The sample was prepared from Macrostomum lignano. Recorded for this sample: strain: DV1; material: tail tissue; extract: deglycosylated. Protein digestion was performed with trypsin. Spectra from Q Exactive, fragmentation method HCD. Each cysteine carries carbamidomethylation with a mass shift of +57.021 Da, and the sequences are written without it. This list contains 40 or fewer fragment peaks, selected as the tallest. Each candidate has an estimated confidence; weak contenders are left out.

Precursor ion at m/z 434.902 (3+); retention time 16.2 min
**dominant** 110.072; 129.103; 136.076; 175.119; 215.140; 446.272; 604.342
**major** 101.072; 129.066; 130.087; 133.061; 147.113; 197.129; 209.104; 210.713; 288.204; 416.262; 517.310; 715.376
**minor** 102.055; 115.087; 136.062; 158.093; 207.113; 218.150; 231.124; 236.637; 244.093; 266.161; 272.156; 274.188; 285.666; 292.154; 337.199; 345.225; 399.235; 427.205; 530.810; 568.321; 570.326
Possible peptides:
- KHAYAQSTQIR: confident
Formula: C56H91N19O17 | Monoisotopic mass: 1301.6840 Da | Share of listed intensity explained: 46% | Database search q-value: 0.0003 | Measured neutral mass: 1301.684 Da | Order taken from the database: K1-H2, Y4-Q6
Marked peaks: 175.119 = y(1) | 604.342 = y(5) | 136.076 = immonium Y | 110.072 = immonium H | 416.262 = y(3) | 517.310 = y(4) | 101.072 = immonium Q | 209.104 = HA internal | 715.376 = y(6)-NH3 | 288.204 = y(2) | 337.199 = b(3) | 158.093 = y(1)-NH3 | 266.161 = b(2) | 399.235 = y(3)-NH3